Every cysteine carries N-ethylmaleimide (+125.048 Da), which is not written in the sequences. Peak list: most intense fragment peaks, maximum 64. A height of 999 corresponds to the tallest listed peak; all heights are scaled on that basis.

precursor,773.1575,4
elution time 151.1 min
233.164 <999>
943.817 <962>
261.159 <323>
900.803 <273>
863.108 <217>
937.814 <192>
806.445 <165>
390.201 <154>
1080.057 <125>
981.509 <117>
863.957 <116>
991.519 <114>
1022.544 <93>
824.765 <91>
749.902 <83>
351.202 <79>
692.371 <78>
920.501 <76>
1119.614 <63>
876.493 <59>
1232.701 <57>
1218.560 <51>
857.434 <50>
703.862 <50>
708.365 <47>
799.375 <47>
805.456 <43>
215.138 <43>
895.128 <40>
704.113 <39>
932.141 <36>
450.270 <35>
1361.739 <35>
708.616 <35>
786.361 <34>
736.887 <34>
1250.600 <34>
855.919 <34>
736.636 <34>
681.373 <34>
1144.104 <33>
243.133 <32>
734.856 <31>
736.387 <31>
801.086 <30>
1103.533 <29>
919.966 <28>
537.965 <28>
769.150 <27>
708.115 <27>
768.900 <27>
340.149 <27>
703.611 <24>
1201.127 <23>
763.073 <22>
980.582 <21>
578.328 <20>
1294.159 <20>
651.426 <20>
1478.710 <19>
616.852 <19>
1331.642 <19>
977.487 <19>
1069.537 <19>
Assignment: FIELDANKDGFIDLHELKDALNQVGFK
ID confidence: near certain, 99%
Mods: none | Molecular formula: C141H217N35O43 | Calculated monoisotopic mass: 3088.5870 Da | Precursor mass error: +4.5 ppm | Explained intensity: 88% | Bond coverage: 24 of 26 | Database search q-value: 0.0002 | Source protein: Fimbrin (Fim, O61604) | Residues: 23-49 | Neutral mass: 3088.601 Da | Residues the ladder does not order: G25-K27
Peaks accounted for:
233.164 <999> a2
943.817 <962> y25 3+
261.159 <323> b2
900.803 <273> y24 3+
863.108 <217> y23 3+
937.814 <192> unknown
806.445 <165> y14 2+
390.201 <154> b3
1080.057 <125> y19 2+
981.509 <117> y26 3+
863.957 <116> y15 2+
991.519 <114> y9
1022.544 <93> y18 2+
824.765 <91> y22 3+
749.902 <83> y13 2+
351.202 <79> y3
692.371 <78> y6
920.501 <76> y16 2+
1119.614 <63> y10
876.493 <59> y8
1232.701 <57> y11
1218.560 <51> unknown
857.434 <50> unknown
703.862 <50> unknown
708.365 <47> y25 4+ M+1
799.375 <47> unknown
805.456 <43> y7
215.138 <43> internal IE-CO
895.128 <40> unknown
704.113 <39> unknown
932.141 <36> unknown
450.270 <35> y4
1361.739 <35> y12
708.616 <35> y25 4+ M+2
786.361 <34> b7-NH3
736.887 <34> y26 4+ M+2
1250.600 <34> b11
855.919 <34> b15-H2O 2+
736.636 <34> y26 4+ M+1
681.373 <34> y12 2+
1144.104 <33> y20 2+
243.133 <32> internal IE
734.856 <31> unknown
736.387 <31> y26 4+
801.086 <30> y21 3+
1103.533 <29> b10
919.966 <28> unknown
537.965 <28> y14 3+
769.150 <27> precursor-NH3 4+ M+1
708.115 <27> y25 4+
768.900 <27> precursor-NH3 4+
340.149 <27> unknown
703.611 <24> unknown
1201.127 <23> y21 2+
763.073 <22> y20 3+
980.582 <21> unknown
578.328 <20> y5
1294.159 <20> y23 2+
651.426 <20> unknown
1478.710 <19> b13
616.852 <19> y11 2+
1331.642 <19> unknown
977.487 <19> b17-NH3 2+
1069.537 <19> unknown

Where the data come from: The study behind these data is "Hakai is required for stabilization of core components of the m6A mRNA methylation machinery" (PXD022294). Derived from Drosophila melanogaster. The sample: strain: S2R+; material: cells; silac mix: Hakai knockdown (heavy) vs lacZ control knockdown (light), forward. Proteins were cut into peptides with trypsin. For these measurements the instrument was Q Exactive Plus and fragmentation was done by HCD.